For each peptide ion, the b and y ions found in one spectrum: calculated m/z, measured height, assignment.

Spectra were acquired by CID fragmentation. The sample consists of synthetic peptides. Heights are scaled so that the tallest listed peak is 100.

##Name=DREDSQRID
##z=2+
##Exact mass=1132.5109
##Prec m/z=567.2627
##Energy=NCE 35
401.178  5 = b3
403.230  2 = y3
444.202  37 = b7++
500.744  21 = b8++
509.749  100 = y8++
516.205  18 = b4
618.321  28 = y5
731.295  2 = b6
733.348  4 = y6
862.390  4 = y7

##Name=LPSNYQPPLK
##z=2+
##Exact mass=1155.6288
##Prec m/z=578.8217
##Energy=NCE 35
211.144  5 = b2
260.197  3 = y2
298.176  3 = b3
357.250  4 = y3
373.216  1 = y6++
412.219  3 = b4
454.302  44 = y4
473.753  7 = y8++
522.280  100 = y9++
582.361  2 = y5
703.341  13 = b6
745.424  13 = y6
800.394  3 = b7
859.467  8 = y7
897.446  6 = b8
946.499  27 = y8
1010.531  9 = b9
1043.552  4 = y9

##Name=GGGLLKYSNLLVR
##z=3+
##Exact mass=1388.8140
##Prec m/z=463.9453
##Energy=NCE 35
172.072  2 = b3
175.119  4 = y1
194.139  2 = y3++
250.681  6 = y4++
274.187  53 = y2
285.156  24 = b4
307.703  4 = y5++
351.219  3 = y6++
387.271  100 = y3
388.719  24 = b8++
398.240  16 = b5
432.751  4 = y7++
445.740  11 = b9++
496.798  27 = y8++
500.355  21 = y4
502.282  58 = b10++
526.335  6 = b6
553.340  98 = y9++
558.824  19 = b11++
608.358  3 = b12++
609.882  10 = y10++
614.398  9 = y5
638.393  34 = y11++
689.398  3 = b7
701.430  1 = y6
776.430  5 = b8
864.494  1 = y7
890.473  12 = b9
1003.557  4 = b10

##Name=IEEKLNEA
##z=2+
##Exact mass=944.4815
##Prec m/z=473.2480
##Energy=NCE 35
219.098  3 = y2
243.134  49 = b2
333.140  3 = y3
364.203  1 = b6++
372.177  6 = b3
416.706  5 = y7++
428.724  40 = b7++
446.225  5 = y4
500.271  2 = b4
574.320  8 = y5
613.356  4 = b5
703.362  100 = y6
727.398  12 = b6
832.405  19 = y7
856.441  5 = b7

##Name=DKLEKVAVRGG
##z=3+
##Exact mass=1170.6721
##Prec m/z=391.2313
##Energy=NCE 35
230.137  3 = y5++
243.632  2 = b4++
244.129  5 = b2
279.672  20 = y6++
289.162  5 = y3
343.719  19 = y7++
357.213  29 = b3
408.240  7 = y8++
442.266  2 = b8++
459.267  89 = y5
464.782  100 = y9++
486.256  12 = b4
520.317  1 = b9++
528.830  3 = y10++
558.336  21 = y6
614.351  19 = b5
686.431  2 = y7

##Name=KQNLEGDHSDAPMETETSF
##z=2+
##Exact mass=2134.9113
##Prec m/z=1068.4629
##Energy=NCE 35
354.166  3 = y3
483.209  2 = y4
484.288  3 = b4
584.256  5 = y5
613.330  10 = b5
646.797  1 = b12++
670.352  2 = b6
712.317  5 = b13++
713.299  7 = y6
733.791  2 = y13++
776.838  13 = b14++
785.379  26 = b7
826.823  2 = y15++
827.362  17 = b15++
844.339  2 = y7
883.365  31 = y16++
891.884  63 = b16++
922.438  23 = b8
940.386  6 = y17++
941.392  72 = y8
942.407  99 = b17++
985.923  82 = b18++
1004.415  7 = y18++
1009.470  12 = b9
1012.429  38 = y9
1124.497  59 = b10
1127.456  2 = y10
1195.534  100 = b11
1214.488  7 = y11
1292.587  3 = b12
1351.547  20 = y12
1423.627  16 = b13
1466.574  3 = y13
1523.595  16 = y14
1552.670  26 = b14
1652.638  4 = y15
1653.717  6 = b15
1765.722  4 = y16
1782.760  2 = b16
1879.765  4 = y17

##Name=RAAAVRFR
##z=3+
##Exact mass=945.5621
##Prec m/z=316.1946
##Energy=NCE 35
161.597  1 = y2++
175.119  31 = y1
185.614  3 = b4++
228.146  4 = b2
235.148  1 = b5++
239.648  6 = y3++
289.182  6 = y4++
299.183  44 = b3
322.187  38 = y2
324.701  6 = y5++
360.219  28 = y6++
370.220  77 = b4
386.732  22 = b7++
395.738  100 = y7++
469.288  18 = b5

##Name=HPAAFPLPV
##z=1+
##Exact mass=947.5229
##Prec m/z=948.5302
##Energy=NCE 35
306.156  1 = b3
328.223  1 = y3
377.193  6 = b4
425.276  68 = y4
524.262  75 = b5
572.344  26 = y5
621.314  5 = b6
643.381  30 = y6
714.419  49 = y7
734.398  75 = b7
811.471  100 = y8
831.451  12 = b8

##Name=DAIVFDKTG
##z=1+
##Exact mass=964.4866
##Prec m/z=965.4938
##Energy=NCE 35
300.155  6 = b3
305.182  5 = y3
399.224  14 = b4
420.209  6 = y4
546.292  13 = b5
567.277  14 = y5
661.319  14 = b6
666.346  14 = y6
779.430  4 = y7
789.414  12 = b7
850.467  16 = y8
890.462  100 = b8

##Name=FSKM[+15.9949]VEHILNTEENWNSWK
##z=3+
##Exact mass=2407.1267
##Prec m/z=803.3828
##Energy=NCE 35
235.108  5 = b2
267.637  2 = y4++
333.192  18 = y2
360.677  7 = y5++
363.203  11 = b3
369.678  9 = b6++
417.698  11 = y6++
420.224  18 = y3
438.208  52 = b7++
482.220  20 = y7++
494.750  48 = b8++
510.238  18 = b4
534.267  36 = y4
551.292  93 = b9++
597.265  18 = y9++
608.313  39 = b10++
609.307  45 = b5
654.286  14 = y10++
658.837  36 = b11++
710.828  18 = y11++
720.346  50 = y5
723.358  100 = b12++
738.349  43 = b6
767.370  39 = y12++
787.880  82 = b13++
834.389  68 = y6
835.900  48 = y13++
844.901  27 = b14++
875.408  39 = b7
900.421  18 = y14++
937.941  23 = b15++
949.955  11 = y15++
963.432  86 = y7
988.492  34 = b8
994.962  16 = b16++
1023.473  39 = y16++
1038.478  30 = b17++
1087.520  18 = y17++
1092.474  66 = y8
1101.576  27 = b9
1131.518  36 = b18++
1193.522  55 = y9
1215.619  11 = b10
1307.565  82 = y10
1420.649  30 = y11
1533.733  7 = y12

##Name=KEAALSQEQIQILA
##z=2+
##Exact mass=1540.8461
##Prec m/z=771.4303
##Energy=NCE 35
316.223  2 = y3
329.182  2 = b3
400.219  5 = b4
444.282  6 = y4
513.303  16 = b5
549.793  2 = b10++
557.366  3 = y5
600.335  7 = b6
613.822  19 = b11++
670.364  100 = b12++
685.424  2 = y6
726.906  81 = b13++
728.394  7 = b7
814.467  3 = y7
857.436  5 = b8
942.525  3 = y8
985.495  7 = b9
1029.557  11 = y9
1098.579  21 = b10
1142.642  2 = y10
1226.638  12 = b11
1339.722  6 = b12

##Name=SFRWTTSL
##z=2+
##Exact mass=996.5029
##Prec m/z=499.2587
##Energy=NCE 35
219.134  55 = y2
235.108  9 = b2
320.182  21 = y3
390.195  10 = b6++
391.209  28 = b3
421.229  5 = y4
433.711  62 = b7++
455.743  17 = y7++
577.288  11 = b4
607.309  18 = y5
678.336  49 = b5
763.410  36 = y6
779.383  100 = b6
866.416  70 = b7